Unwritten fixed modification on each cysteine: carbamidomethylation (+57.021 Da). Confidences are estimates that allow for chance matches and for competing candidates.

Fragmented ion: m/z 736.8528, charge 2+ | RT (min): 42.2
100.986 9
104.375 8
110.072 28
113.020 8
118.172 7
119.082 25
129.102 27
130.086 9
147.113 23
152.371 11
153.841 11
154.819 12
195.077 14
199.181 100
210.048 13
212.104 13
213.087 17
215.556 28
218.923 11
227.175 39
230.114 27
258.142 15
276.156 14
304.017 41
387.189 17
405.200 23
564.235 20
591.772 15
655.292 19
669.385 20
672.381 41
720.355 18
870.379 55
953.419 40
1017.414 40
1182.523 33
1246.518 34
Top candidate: LITQM(ox)SQSYEEK - firm
Molecular formula: C62H101N15O24S
Calculated monoisotopic mass: 1471.6865 Da
Bonds covered: 7 of 11
Protein's organism: Helicobacter cinaedi
Peaks accounted for: y1-18 at 129.102 | y1-17 at 130.086 | y1 at 147.113 | a2 at 199.181 | int(TQ-18) at 212.104 | b2 at 227.175 | int(TQ) at 230.114 | y2-18 at 258.142 | y2 at 276.156 | y3-18 at 387.189 | y3 at 405.200 | y9-18^2 at 564.235 | y5 at 655.292 | y7 at 870.379 | y8-64 at 953.419 | y8 at 1017.414 | y10-64 at 1182.523 | y10 at 1246.518

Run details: This one is from Helicobacter cinaedi CCUG 18818 = ATCC BAA-847. The sample: strain: ATCC BAA-847. Digestion protease: trypsin. The data come from Q Exactive HF.